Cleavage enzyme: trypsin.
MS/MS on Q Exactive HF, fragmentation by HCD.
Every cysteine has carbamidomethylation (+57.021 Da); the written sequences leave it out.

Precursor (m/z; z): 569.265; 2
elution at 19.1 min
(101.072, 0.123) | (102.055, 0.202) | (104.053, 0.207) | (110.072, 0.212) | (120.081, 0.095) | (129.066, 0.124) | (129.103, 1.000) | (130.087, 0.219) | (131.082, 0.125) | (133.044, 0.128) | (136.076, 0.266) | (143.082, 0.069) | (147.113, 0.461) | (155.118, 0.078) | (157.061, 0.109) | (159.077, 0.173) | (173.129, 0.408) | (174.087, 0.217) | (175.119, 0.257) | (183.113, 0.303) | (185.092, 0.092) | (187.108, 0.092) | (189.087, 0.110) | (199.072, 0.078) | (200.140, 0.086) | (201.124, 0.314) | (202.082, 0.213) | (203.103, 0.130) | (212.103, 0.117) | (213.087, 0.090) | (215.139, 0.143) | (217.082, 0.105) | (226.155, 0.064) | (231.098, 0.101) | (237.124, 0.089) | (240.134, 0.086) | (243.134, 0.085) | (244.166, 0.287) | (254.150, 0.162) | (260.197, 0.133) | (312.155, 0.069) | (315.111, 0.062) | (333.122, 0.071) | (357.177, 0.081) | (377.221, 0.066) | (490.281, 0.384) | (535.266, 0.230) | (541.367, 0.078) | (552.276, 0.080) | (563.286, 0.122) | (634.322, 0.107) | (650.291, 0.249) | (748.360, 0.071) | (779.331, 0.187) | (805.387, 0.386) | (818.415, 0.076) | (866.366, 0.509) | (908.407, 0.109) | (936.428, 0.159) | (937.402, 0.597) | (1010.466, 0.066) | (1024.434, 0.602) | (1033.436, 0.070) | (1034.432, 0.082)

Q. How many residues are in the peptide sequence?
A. It contains 10 residues.

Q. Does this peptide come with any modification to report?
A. No, none to report.

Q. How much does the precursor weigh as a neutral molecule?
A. M = (m/z − 1.00728) × 2 = 1136.515 Da.

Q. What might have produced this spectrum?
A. LSASEDCSIR
Match confidence: 0.99
Not ruled out: none close

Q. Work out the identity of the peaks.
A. [(102.055, "imm E"), (133.044, "imm C(cam)"), (173.129, "a2"), (175.119, "y1"), (183.113, "b2-H2O"), (201.124, "b2"), (244.166, "a3"), (254.150, "b3-H2O"), (535.266, "y4"), (650.291, "y5"), (779.331, "y6"), (866.366, "y7"), (937.402, "y8"), (1024.434, "y9")]

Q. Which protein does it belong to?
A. NACHT domain- and WD repeat-containing protein 1-like isoform X1 (LOC116288205, A0A6P8H377, Actinia tenebrosa), residues 941 to 950 (other genes whose proteins hold it: 1).

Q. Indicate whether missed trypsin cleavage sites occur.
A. There are none.

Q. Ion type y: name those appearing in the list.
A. y1, y4, y5, y6, y7, y8 and y9.

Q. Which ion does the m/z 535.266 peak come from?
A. m/z 535.266, ion y4, the last 4 residues (CSIR), charge 1+.